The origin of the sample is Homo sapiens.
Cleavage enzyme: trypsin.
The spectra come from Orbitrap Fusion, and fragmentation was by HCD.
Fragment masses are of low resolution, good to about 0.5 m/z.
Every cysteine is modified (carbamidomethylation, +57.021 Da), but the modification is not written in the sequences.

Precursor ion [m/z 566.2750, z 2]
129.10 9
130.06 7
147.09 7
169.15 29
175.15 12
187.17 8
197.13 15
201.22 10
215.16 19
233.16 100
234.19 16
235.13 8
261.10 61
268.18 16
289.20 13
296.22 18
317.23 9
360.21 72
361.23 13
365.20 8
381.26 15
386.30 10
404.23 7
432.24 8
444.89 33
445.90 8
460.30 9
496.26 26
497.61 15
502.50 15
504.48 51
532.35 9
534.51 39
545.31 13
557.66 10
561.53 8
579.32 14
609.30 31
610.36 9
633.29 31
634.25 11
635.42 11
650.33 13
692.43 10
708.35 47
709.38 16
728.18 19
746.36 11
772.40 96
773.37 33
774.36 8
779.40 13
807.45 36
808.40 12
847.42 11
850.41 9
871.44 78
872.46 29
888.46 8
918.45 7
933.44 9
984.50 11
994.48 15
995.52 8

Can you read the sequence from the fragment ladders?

The precursor m/z of 566.2750 at charge 2+ translates to a neutral mass of 1130.535 Da.

y ions: C-terminus first, starting mass water plus a proton (19.018):
y1 147.09: +128.07 = K/Q
y2 234.19: +87.10 = S
y3 381.26: +147.07 = tentatively F, or M(+15.99)
y4 496.26: +115.00 = D
y5 609.30: +113.04 = L/I
y6 772.40: +163.10 = Y
y7 871.44: +99.04 = V
y8 984.50: +113.06 = L/I
MH+ - last y ion: 147.04 = tentatively F, or M(+15.99)

b ions in order from the N-terminus, measured from a proton (1.007):
b2 261.10: +260.09 = possibly E + M, or F + L/I, or L/I + M(+15.99), or P + Y
b3 360.21: +99.11 = V

Partial sequence: [gap 147.04]LVYLD[gap 147.07]S(K/Q). I and L are not distinguished.

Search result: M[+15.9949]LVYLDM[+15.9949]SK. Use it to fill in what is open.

The gap of 147.04 is M[+15.9949], calculated 147.035.
The gap of 147.07 is M[+15.9949], calculated 147.035.
Peptide mass: 1130.535 Da (calculated).

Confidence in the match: 99%
Peak identities:
129.10,y1-H2O
147.09,y1
233.16,a2
234.19,y2
261.10,b2
360.21,b3
361.23,b3+i
381.26,y3
496.26,y4
609.30,y5
610.36,y5+i
772.40,y6
773.37,y6+i
871.44,y7
872.46,y7+i
984.50,y8